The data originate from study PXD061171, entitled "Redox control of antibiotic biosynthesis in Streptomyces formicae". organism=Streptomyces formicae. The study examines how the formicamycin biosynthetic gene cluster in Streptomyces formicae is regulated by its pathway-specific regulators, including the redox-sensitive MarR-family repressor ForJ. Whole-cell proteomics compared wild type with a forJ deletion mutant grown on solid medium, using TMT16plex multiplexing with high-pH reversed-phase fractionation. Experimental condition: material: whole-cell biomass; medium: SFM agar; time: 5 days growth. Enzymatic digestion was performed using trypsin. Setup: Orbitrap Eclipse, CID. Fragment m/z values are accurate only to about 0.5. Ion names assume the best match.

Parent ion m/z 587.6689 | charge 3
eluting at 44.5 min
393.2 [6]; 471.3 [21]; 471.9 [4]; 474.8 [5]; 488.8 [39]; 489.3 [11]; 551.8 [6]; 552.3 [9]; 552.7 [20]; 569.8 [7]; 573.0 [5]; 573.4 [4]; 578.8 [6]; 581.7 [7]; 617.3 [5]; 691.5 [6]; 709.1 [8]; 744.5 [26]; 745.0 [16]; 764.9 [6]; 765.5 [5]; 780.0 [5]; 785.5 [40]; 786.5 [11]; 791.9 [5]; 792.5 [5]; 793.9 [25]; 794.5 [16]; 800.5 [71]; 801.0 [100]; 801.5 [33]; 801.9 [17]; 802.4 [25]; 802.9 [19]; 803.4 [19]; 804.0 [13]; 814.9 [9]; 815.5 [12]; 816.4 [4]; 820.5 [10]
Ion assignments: 393.2 y9²⁺ | 471.3 y10²⁺ or y5-H2O | 488.8 b6²⁺ | 489.3 y5 | 573.0 b8²⁺ | 617.3 y7 | 691.5 b4 | 709.1 b12²⁺ | 744.5 b13²⁺ | 785.5 y9 | 786.5 y9 13C | 793.9 b14²⁺ | 820.5 b5
Possible sequences:
* [TMTpro]-SVTVERPAGASGAVR, 99%
PTMs: a TMTpro tag on the N-terminus | Chemical formula: C68[13C]7H130N22[15N]2O24 | Precursor mass error: -0.9 ppm | Matched intensity: 32% | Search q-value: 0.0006 | Protein: Putative secreted peptidase (KY5_2507c, A0A291Q7P9) | Location: 71-85 | Residues whose order the peaks leave open: S1-V4, P7-A8, G9-A10, S11-G12